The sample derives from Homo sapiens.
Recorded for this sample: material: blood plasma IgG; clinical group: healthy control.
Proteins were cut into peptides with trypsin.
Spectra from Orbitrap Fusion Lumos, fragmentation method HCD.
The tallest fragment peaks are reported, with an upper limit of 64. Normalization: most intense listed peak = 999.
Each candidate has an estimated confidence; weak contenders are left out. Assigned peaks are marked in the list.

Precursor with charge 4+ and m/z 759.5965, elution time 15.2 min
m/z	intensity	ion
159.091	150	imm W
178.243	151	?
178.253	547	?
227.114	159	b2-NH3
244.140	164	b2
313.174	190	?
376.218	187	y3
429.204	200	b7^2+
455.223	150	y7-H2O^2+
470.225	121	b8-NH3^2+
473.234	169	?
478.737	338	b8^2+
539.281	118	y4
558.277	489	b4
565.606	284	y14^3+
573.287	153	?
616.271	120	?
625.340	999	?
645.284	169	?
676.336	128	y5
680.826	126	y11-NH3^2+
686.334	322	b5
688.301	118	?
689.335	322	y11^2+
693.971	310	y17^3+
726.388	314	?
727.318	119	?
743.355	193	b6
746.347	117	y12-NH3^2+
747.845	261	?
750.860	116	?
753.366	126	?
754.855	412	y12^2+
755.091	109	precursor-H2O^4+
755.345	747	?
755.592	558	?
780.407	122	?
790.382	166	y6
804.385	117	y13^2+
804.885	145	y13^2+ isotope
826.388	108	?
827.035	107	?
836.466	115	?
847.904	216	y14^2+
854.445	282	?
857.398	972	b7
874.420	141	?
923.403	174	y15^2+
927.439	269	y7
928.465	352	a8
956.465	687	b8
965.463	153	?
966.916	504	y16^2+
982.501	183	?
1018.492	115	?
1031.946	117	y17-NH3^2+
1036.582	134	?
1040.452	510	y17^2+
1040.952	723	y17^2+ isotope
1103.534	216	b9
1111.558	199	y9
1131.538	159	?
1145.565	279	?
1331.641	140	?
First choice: SRWQQGNVFSC(triox)SVMHEALHNHYTQK
Estimated probability: 90%
Mods: trioxidation on C11
Elemental formula: C129H191N41O41S2
Calculated monoisotopic mass: 3034.3563 Da
Precursor mass error: +0.2 ppm
Intensity explained: 59%
Precursor neutral mass: 3034.357 Da
Order not shown by the fragments: S1-R2, W3-Q4, H15-E16, A17-L18, T23-K25